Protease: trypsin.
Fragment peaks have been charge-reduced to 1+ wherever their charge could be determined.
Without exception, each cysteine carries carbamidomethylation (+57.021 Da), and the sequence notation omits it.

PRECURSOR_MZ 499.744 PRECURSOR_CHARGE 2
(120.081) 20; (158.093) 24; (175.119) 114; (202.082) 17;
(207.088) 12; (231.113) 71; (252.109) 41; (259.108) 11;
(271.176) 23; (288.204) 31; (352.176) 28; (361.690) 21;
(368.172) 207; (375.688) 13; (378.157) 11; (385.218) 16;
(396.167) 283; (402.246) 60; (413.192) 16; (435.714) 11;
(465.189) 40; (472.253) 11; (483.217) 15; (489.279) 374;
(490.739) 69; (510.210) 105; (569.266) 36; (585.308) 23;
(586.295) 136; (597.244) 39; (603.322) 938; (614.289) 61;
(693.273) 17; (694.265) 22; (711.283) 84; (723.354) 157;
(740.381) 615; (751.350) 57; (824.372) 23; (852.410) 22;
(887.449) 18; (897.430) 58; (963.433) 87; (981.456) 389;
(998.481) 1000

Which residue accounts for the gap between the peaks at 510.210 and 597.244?
A difference of 87.034 is observed; it matches serine (S), residue mass 87.032.

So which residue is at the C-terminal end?
R, arginine.

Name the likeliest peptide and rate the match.
[-17.0265]-QFHNSNIR [99%]

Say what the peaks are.
y1+ 175.12
y2+ 288.20
y3+ 402.25
y4+ 489.28
y5+ 603.32
y6+ 740.38
y7+ 887.45
b2+ 259.11
b3+ 396.17
b4+ 510.21
b5+ 597.24
b6+ 711.28
b7+ 824.37
y1-NH3+ 158.09
y2-NH3+ 271.18
y3-NH3+ 385.22
y4-NH3+ 472.25
y5-H2O+ 585.31
y5-NH3+ 586.30
y6-NH3+ 723.35
y6-H2O++ 361.69
y7-NH3++ 435.71
b3-H2O+ 378.16
b6-H2O+ 693.27
b6-NH3+ 694.27
a2+ 231.11
a3+ 368.17
precursor-H2O++ 490.74
precursor+ 998.48
internal NS 202.08
internal HN 252.11
immonium F 120.08

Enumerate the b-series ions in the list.
b2, b3, b4, b5, b6 and b7.

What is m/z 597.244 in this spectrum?
You are looking at b5+ at m/z 597.244, which corresponds to the first 5 residues (QFHNS), charge 1+.

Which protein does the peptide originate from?
60S ribosomal protein L18a (LOC113498267, A0A7E5W0B5, Trichoplusia ni), residues 144 to 151.

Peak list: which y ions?
y1, y2, y3, y4, y5, y6 and y7.